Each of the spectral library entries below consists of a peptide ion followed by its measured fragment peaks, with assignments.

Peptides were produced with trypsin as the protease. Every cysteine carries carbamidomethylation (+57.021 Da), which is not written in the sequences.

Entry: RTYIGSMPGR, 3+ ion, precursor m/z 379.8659
84.045 369
84.082 260
86.097 663 imm L/I
95.490 26
101.071 34
102.056 191
104.053 250 imm M
110.072 118
111.456 28
120.081 59
129.066 55
129.103 315
130.050 53
130.087 227
136.076 54 imm Y
143.082 45
147.113 358
153.973 27
157.108 29 y(1)-H2O
158.093 42 y(1)-NH3
165.101 60 y(3)²⁺
172.108 29
175.120 240 y(1)
183.150 118
197.129 145
215.139 49
232.142 35 y(2)
233.144 94
240.098 43
246.181 52
251.150 205
258.157 30 b(2)
260.197 138
267.111 29
283.799 26
312.167 143 y(3)-NH3
329.193 999 y(3)
345.252 57
348.230 44
352.197 30
358.197 49
362.183 49
393.225 32 a(3)
399.645 32
421.221 399 b(3)
449.176 34
460.234 137 y(4)
465.285 35
485.312 36
493.276 123
500.271 110
506.309 53 a(4)
515.353 54
517.301 49
534.307 53 b(4)
547.265 42 y(5)
586.277 48 y(6)-H2O
591.328 140 b(5)
604.285 119 y(6)
611.306 47
628.336 34
650.359 106
660.348 108 b(6)-H2O
678.357 147 b(6)
Conf.: 99%

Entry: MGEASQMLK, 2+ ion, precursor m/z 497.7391
74.840 17
77.642 16
84.045 124 imm E-H2O
84.081 91 imm K-NH3
84.120 17
86.097 33 imm L/I
87.056 84
102.055 39 imm E
104.053 999 imm M
116.053 80
118.850 19
122.993 22
127.200 21
129.103 77 y(1)-H2O
130.086 82 y(1)-NH3
141.066 44 internal AS-H2O
144.048 39
147.113 161 y(1)
159.077 28 internal AS
160.556 20
161.074 153 a(2)
187.071 111 internal GE
189.070 336 b(2)
201.087 28 internal EA
213.117 24
216.098 36 internal SQ
246.041 22
258.110 93 internal GEA
260.198 102 y(2)
268.649 24
318.111 145 b(3)
391.238 137 y(3)
502.270 31 y(4)-NH3
511.602 22
606.330 218 y(5)
677.365 245 y(6)
806.405 36 y(7)
863.422 94 y(8)
Conf.: 99%

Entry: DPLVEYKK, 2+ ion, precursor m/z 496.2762
70.066 568 imm P
72.082 296 imm V
84.045 121 imm E-H2O
84.081 349 imm K-NH3
86.097 999 imm L/I
103.808 66
110.072 113
129.102 799 y(1)-H2O
130.087 306 y(1)-NH3
145.933 90
146.994 82
147.113 394 y(1)
166.054 90
183.150 134 internal PL-CO
185.092 517 a(2)
211.145 111 internal PL
213.087 499 b(2)
275.209 138 y(2)
326.172 395 b(3)
382.197 149
414.545 92
438.762 425 y(7)²⁺
478.500 80
567.314 292 y(4)
666.381 610 y(5)
831.057 103
Conf.: 99%